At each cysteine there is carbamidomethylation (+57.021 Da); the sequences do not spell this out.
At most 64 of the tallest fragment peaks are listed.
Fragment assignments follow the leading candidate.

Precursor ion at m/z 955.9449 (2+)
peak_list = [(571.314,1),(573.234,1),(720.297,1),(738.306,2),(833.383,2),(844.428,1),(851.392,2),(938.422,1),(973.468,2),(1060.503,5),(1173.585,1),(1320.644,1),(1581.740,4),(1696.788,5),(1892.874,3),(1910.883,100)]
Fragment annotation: 571.314 = y5+ | 573.234 = b5-H2O+ | 720.297 = b6-H2O+ | 738.306 = b6+ | 833.383 = b7-H2O+ | 844.428 = y7+ | 851.392 = b7+ | 938.422 = b8+ | 973.468 = y8+ | 1060.503 = y9+ | 1173.585 = y10+ | 1320.644 = y11+ | 1581.740 = y13+ | 1910.883 = precursor+
Peptide candidates:
  TIDTCFISESWHVTSK (prob. 99%)
Mods: only the fixed ones; Precursor mass error: -6.7 ppm; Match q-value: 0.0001; Neutral mass: 1909.875 Da

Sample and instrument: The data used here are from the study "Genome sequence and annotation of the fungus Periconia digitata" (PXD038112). Organism(s): Periconia digitata. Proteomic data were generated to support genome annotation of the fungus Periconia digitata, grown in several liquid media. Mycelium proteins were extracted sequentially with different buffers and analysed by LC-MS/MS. The digestion used trypsin. Spectra from timsTOF Pro.